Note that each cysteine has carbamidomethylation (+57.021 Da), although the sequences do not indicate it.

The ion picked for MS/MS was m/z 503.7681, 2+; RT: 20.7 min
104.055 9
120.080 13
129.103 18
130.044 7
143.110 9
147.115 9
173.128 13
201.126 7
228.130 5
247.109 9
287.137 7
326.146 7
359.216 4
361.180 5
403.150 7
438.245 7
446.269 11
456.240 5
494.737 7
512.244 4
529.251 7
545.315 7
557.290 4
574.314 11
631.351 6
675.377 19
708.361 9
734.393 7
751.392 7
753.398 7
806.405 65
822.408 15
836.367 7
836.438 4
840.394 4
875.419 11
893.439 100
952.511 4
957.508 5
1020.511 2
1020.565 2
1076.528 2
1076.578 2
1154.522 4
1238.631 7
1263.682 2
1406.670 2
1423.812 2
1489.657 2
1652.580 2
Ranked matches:
- ISMTQGLEK - very high
PTMs: none
Monoisotopic mass: 1005.5165 Da
Backbone bonds with an ion: 6 of 8
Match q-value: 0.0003
Observed mass: 1005.522 Da
Marked peaks: 893.439 y8+; 806.405 y7+; 675.377 y6+; 129.103 y1-H2O+; 173.128 a2+; 875.419 y8-H2O+; 574.314 y5+; 446.269 y4+; 104.055 imm(M); 147.115 y1+; 287.137 int. TQG; 201.126 b2+; 557.290 y5-NH3+

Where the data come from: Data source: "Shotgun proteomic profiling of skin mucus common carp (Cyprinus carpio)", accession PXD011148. Taxon: Cyprinus carpio. Conditions of this sample: material: skin mucus; treatment: Ichthyophthirius multifiliis exposure by cohabitation; time: 1 day post-exposure; group: exposed 1 day. Protease: trypsin. Instrument | TripleTOF 5600.